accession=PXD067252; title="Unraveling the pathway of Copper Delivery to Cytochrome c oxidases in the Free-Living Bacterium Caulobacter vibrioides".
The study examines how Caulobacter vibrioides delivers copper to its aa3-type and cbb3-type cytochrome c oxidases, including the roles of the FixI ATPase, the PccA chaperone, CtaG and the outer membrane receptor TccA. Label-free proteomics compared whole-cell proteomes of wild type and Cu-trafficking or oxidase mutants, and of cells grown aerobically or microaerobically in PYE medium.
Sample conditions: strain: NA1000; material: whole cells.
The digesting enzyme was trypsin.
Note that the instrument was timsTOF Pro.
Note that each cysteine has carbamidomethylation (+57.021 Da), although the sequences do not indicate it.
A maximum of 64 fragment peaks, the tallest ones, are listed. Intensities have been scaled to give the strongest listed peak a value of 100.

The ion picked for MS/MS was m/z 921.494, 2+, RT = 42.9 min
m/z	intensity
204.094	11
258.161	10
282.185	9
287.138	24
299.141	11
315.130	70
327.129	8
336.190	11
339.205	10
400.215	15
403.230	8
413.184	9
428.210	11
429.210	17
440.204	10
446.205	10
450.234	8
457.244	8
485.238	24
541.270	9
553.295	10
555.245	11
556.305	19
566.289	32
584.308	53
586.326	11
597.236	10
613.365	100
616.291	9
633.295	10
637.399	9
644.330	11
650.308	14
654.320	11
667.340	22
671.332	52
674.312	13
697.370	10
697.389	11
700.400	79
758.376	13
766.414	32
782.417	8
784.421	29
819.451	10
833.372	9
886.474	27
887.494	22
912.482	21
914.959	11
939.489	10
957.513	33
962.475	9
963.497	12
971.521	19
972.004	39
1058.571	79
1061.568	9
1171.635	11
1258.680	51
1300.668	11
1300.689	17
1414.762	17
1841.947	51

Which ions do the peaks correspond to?
- 403.230: y4
- 613.365: y6 +PL
- 700.400: y7 +S
- 886.474: y8 +W
- 957.513: y9 +A
- 1058.571: y10 +T
- 1171.635: y11 +I
- 586.326: y11²⁺
- 1258.680: y12 +S
- 1414.762: y14 +GV
- 315.130: b3 +ADQ
- 428.210: b4 +L
- 485.238: b5 +G
- 584.308: b6 +V
- 671.332: b7 +S
- 784.421: b8 +I
- 819.451: y16-H2O²⁺
- 566.289: b6-H2O
- 654.320: b7-NH3
- 766.414: b8-H2O
- 939.489: b10-NH3
- 287.138: a3
- 457.244: a5
- 556.305: a6
- 912.482: parent-H2O²⁺
- 446.205: internal TAWS

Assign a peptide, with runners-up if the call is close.
  ADQLGVSITAWSPLAQGK	0.99